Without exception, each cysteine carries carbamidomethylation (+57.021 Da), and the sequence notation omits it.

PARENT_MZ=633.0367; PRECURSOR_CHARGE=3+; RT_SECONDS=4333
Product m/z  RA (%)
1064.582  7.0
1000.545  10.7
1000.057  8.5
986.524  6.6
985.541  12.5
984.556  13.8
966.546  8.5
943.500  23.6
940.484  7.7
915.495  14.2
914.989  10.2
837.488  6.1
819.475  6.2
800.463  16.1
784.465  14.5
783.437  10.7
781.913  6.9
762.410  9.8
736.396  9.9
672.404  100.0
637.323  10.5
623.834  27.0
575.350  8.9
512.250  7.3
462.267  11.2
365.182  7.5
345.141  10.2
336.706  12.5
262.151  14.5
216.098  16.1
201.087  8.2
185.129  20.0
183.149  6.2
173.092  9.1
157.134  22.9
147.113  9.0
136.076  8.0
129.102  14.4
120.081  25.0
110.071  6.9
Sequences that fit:
1. EALGQKPIFIQPLSSLR: 90%
PTMs: none; Formula: C87H145N23O24; Theoretical neutral mass: 1896.0833 Da; Error: +2.6 ppm; Bond coverage: 7 of 16; Protein match: Titin (Ttn, A0A5K1VVQ9); Residues: 3465-3481; Organism: Mus musculus
Matched peaks:
- y6+, 672.404
- imm(F), 120.081
- int AL-CO, 157.134
- int AL, 185.129
- y7+, 800.463
- b9+, 984.556
- y6++, 336.706
- y4+, 462.267
- y7-NH3+, 783.437
- a2+, 173.092
- y5+, 575.350
- b9-H2O+, 966.546
- b2+, 201.087
- b8-H2O+, 819.475
- b8+, 837.488

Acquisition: Sample origin: Mus musculus. The sample: material: primary myoblasts; genotype: floxed control (Tnf flox); time: 2 days differentiation; extract: nuclear protein fraction. Enzymatic digestion was performed using trypsin. These are HCD spectra acquired on Orbitrap Exploris 480.